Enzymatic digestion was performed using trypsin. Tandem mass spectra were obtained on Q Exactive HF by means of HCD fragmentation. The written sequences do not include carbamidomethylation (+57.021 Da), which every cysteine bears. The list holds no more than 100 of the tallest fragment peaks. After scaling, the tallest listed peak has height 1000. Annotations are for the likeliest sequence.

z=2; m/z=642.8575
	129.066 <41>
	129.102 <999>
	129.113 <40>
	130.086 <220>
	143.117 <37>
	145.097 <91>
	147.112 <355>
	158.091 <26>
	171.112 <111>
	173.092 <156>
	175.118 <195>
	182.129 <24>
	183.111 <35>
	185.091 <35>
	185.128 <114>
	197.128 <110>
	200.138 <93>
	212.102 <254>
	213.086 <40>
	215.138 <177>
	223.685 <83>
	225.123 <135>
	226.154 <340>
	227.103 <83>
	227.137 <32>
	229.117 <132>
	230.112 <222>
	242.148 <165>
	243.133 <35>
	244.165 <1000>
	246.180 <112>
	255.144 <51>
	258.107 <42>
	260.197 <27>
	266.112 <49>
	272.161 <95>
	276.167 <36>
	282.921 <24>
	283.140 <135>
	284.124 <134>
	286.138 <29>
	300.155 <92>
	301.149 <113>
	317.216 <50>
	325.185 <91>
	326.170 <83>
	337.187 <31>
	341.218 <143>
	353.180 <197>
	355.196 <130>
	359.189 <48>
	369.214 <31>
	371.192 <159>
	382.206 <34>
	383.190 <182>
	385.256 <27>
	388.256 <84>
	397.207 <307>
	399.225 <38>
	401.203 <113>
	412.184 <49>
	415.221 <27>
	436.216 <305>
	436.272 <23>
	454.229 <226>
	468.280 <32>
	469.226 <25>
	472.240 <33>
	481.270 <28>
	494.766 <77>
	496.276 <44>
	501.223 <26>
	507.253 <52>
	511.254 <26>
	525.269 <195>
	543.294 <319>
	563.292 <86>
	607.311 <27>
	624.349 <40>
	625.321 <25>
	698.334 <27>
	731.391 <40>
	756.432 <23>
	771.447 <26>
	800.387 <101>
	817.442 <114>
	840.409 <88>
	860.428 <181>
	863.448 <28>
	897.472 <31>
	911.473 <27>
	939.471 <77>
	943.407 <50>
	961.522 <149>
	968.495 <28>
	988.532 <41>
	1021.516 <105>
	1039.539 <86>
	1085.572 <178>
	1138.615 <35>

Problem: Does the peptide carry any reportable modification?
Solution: The answer is no.

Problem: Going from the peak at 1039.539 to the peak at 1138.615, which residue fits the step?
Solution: Subtraction gives 99.076, which matches the residue mass of valine (V) (99.068).

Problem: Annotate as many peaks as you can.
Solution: 129.102 y1-H2O | 130.086 y1-NH3 | 147.112 y1 | 182.129 b2-H2O | 183.111 b2-NH3 | 200.138 b2 | 246.180 y2 | 317.216 y3 | 388.256 y4 | 494.766 y9++ | 543.294 y10++ | 731.391 y7 | 860.428 y8 | 897.472 b8 | 968.495 b9 | 988.532 y9 | 1021.516 b10-H2O | 1039.539 b10 | 1085.572 y10 | 1138.615 b11

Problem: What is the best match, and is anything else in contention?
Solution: KAPKEDIDAAVK
Posterior probability: 0.99

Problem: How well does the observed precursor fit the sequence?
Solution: Using the theoretical m/z of 642.8615, one obtains an error of -6.3 ppm.

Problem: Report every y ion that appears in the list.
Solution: y1, y2, y3, y4, y7, y8, y9 and y10.

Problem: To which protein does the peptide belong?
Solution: Bifunctional glutamate/proline--tRNA ligase (Eprs1, Q8CGC7), residues 771 to 782.

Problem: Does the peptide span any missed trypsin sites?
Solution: 2, namely after K1 and K4.